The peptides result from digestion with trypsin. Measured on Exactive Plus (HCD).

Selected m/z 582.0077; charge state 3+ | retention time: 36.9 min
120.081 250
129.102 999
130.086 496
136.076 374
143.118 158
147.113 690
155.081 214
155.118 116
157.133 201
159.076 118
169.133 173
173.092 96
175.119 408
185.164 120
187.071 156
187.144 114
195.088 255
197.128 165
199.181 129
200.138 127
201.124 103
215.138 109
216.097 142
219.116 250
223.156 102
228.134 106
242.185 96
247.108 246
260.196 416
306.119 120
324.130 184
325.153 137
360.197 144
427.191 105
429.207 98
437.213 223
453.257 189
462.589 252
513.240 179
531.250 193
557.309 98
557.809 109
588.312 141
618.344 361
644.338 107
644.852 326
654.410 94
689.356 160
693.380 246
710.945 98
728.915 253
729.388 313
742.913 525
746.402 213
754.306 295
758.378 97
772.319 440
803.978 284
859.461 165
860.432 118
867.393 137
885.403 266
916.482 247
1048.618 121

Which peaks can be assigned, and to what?
ion	m/z
y1 +K	147.113
y2 +L	260.196
y11^2	654.410
y12^2 +L	710.945
y14^2 +GE	803.978
b2 +HG	195.088
b3 +E	324.130
b4 +L	437.213
b10^2	588.312
b11^2 +L	644.852
b12^2 +P	693.380
b13^2 +V	742.913
y1-H2O	129.102
y1-NH3	130.086
y2-H2O	242.185
b3-H2O	306.119

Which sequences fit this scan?
HGELPVKREELPVLK (prob. 99%)

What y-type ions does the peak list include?
y1, y2, y11, y12 and y14.

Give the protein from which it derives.
NADP(+)-dependent formate dehydrogenase subunit alpha (fdhA, P77908), residues 120 to 134; it is shared, with other genes numbering 2.